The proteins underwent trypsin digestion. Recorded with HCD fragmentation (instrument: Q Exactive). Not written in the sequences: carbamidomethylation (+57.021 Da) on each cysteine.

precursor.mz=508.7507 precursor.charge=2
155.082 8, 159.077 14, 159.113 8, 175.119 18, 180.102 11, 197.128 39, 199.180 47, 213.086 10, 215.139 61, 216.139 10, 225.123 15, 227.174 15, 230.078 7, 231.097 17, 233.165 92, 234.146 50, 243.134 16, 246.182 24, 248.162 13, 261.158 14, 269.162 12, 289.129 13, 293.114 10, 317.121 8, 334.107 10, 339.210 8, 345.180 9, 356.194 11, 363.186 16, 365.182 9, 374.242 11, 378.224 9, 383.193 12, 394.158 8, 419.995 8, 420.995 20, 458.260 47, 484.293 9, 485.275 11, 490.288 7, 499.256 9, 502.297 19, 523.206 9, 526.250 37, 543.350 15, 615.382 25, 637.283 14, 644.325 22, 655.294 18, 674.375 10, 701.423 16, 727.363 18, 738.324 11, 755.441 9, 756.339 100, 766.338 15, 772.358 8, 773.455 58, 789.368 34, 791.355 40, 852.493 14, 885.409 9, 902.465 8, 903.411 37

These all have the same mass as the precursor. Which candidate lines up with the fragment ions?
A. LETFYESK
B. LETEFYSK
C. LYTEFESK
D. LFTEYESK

D (LFTEYESK).

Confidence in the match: secure
Ion assignments:
234.146  y2
363.186  y3
526.250  y4
655.294  y5
756.339  y6
903.411  y7
261.158  b2
345.180  y3-H2O
637.283  y5-H2O
738.324  y6-H2O
885.409  y7-H2O
233.165  a2
394.158  internal TEY
523.206  internal TEYE
Likely also present: ILM[Oxidation]ADPDVK (2+, m/z 509.27): b2 227.174, y2 246.182, y4 458.260, y6 644.325, b7 772.358, y7 791.355